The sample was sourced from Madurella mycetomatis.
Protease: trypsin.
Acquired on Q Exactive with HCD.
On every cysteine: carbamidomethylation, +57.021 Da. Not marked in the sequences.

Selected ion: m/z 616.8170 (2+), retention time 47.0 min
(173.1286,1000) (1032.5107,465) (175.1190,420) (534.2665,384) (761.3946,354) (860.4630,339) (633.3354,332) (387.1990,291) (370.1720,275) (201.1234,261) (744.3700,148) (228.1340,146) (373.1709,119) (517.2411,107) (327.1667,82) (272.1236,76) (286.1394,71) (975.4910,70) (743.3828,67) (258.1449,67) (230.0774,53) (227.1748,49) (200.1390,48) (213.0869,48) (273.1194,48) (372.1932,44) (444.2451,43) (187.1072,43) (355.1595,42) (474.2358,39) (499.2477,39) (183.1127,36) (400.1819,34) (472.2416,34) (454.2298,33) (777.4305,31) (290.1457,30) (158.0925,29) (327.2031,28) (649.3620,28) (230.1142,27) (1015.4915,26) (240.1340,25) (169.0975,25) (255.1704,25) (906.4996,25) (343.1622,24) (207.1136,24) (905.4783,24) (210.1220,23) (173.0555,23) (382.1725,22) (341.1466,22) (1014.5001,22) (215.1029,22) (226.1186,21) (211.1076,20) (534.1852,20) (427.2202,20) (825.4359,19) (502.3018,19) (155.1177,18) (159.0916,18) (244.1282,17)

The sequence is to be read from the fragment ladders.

The precursor's neutral mass is 1231.619 Da, given m/z 616.8170 and charge 2+.

y ladder (C-terminus first), start = water + proton (19.018):
y1 175.1190: +156.1012 = R
y2 290.1457: +115.0267 = D
y3 387.1990: +97.0533 = P
y4 534.2665: +147.0675 = F
y5 633.3354: +99.0689 = V
y6 761.3946: +128.0592 = Q
y7 860.4630: +99.0684 = V
y8 975.4910: +115.0280 = D
y9 1032.5107: +57.0197 = G
Intact peptide (MH+) less the final y ion: 200.12 = a gap, perhaps L/I + S, or T + V

Take a proton (1.007) as the start and read the b series from the N-terminus:
b2 201.1234: +200.1161 = a gap, perhaps L/I + S, or T + V
b3 258.1449: +57.0215 = G
b4 373.1709: +115.0260 = D
b5 472.2416: +99.0707 = V

Reading, N- to C-terminus: [200.1161]GDVQVFPDR (unresolved stretches are given as masses).

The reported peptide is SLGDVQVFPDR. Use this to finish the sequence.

200.1161: SL, 200.116 by calculation
Total: 1231.620 Da calculated, 1231.619 Da from the precursor.

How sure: almost certain, 99%
Assignments: y1-NH3 = 158.0925 | internal-GD = 173.0555 | a2 = 173.1286 | y1 = 175.1190 | b2-H2O = 183.1127 | internal-DV-CO = 187.1072 | internal-VQ-CO = 200.1390 | b2 = 201.1234 | internal-PD = 213.0869 | internal-DV = 215.1029 | internal-VQ = 228.1340 | b3-H2O = 240.1340 | b3 = 258.1449 | internal-GDV = 272.1236 | y2-NH3 = 273.1194 | internal-LGD = 286.1394 | y2 = 290.1457 | internal-VQV = 327.2031 | internal-DVQ = 343.1622 | b4-H2O = 355.1595 | y3-NH3 = 370.1720 | y6-H2O²⁺ = 372.1932 | b4 = 373.1709 | y3 = 387.1990 | internal-GDVQ = 400.1819 | a5 = 444.2451 | b5-H2O = 454.2298 | b5 = 472.2416 | y4-NH3 = 517.2411 | y4 = 534.2665 | y5 = 633.3354 | y6-H2O = 743.3828 | y6-NH3 = 744.3700 | y6 = 761.3946 | y7 = 860.4630 | y8 = 975.4910 | y9-H2O = 1014.5001 | y9-NH3 = 1015.4915 | y9 = 1032.5107